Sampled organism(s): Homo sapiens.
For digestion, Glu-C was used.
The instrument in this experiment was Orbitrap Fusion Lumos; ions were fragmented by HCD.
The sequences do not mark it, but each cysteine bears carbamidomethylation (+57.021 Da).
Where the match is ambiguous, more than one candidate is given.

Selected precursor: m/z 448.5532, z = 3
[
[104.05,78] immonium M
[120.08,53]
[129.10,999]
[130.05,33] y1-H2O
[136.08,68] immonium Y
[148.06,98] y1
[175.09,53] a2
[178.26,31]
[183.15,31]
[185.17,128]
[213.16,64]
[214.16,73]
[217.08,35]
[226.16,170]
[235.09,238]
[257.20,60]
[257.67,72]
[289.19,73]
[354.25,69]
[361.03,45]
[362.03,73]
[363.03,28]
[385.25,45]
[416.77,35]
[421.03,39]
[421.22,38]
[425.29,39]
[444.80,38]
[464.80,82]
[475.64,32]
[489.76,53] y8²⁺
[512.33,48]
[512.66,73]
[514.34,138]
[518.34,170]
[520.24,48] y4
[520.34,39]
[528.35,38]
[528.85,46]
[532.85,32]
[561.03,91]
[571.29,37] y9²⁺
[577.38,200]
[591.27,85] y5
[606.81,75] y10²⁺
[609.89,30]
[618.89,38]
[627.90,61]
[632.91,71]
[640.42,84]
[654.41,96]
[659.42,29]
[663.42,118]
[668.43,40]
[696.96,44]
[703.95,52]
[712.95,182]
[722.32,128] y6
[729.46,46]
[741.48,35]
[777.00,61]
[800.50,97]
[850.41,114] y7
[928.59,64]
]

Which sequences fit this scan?
MAYKKMASERE
How sure: 99%

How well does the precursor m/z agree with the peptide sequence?
With a calculated m/z of 448.5531, the error comes to +0.3 ppm.

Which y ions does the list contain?
y1, y4, y5, y6, y7, y8, y9 and y10.

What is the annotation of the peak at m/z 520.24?
Peak at m/z 520.24, assigned y4: the last 4 residues (SERE), charge 1+.